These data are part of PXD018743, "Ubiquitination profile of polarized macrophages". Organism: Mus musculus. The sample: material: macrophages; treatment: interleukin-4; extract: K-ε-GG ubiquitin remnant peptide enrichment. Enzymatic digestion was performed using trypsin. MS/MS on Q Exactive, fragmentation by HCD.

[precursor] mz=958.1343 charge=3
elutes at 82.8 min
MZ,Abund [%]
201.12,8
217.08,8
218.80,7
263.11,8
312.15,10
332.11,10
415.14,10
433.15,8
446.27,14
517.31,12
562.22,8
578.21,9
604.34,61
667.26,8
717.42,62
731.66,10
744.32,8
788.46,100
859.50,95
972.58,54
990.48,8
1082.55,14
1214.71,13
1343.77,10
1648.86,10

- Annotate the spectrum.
  446.27 -> y4; 517.31 -> y5 +A; 604.34 -> y6 +S; 717.42 -> y7 +L; 788.46 -> y8 +A; 859.50 -> y9 +A; 972.58 -> y10 +L; 1214.71 -> y11 +K[+114.0429]; 1343.77 -> y12 +E; 1648.86 -> y15 +SSM; 990.48 -> y18(2+) +DSE; 1082.55 -> y20(2+) +AL; 201.12 -> b2 +IS; 312.15 -> b3-H2O; 217.08 -> SE internal; 332.11 -> SED internal; 433.15 -> SEDT internal

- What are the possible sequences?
  ISEDTYALDSESSMEK[+114.0429]LAALSASLAR (99%)

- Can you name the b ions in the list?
  b2.

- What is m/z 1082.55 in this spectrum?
  At m/z 1082.55: y20(2+), corresponding to the last 20 residues (ALDSESSMEKLAALSASLAR), charge 2+.